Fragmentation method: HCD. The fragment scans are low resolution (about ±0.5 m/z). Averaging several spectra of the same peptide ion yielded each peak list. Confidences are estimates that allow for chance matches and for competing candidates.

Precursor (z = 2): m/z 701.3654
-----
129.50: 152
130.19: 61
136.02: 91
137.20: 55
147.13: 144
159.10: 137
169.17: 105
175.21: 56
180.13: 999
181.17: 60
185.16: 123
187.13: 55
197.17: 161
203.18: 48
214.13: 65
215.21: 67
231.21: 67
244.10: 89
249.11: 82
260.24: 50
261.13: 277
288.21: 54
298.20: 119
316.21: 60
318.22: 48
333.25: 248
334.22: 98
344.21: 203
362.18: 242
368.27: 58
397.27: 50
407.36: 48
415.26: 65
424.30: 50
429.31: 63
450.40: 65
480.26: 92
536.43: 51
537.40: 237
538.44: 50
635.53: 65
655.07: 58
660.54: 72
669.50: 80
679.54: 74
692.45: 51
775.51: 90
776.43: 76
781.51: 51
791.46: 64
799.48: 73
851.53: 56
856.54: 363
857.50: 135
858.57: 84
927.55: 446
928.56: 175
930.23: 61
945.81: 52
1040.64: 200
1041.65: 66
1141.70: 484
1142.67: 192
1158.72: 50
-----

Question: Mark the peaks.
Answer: 130.19 y1-NH3 | 136.02 Imm-Y | 147.13 y1 | 159.10 Imm-W | 261.13 b2 | 316.21 y2-NH3 | 333.25 y2 | 344.21 b3-H2O | 362.18 b3 | 480.26 y3 | 537.40 y4 | 538.44 y4 13C | 692.45 p-H2O 2+ | 781.51 y6-H2O | 799.48 y6 | 856.54 y7 | 857.50 y7 13C | 927.55 y8 | 928.56 y8 13C | 1040.64 y9 | 1141.70 y10 | 1142.67 y10 13C

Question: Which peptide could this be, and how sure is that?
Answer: LM[Oxidation]TLAGVYGFWK (confidence 99%)

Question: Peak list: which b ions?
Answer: b2 and b3.

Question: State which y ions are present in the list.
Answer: y1, y2, y3, y4, y6, y7, y8, y9 and y10.

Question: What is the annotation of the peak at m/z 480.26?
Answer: Peak at m/z 480.26, assigned y3: the last 3 residues (FWK), charge 1+.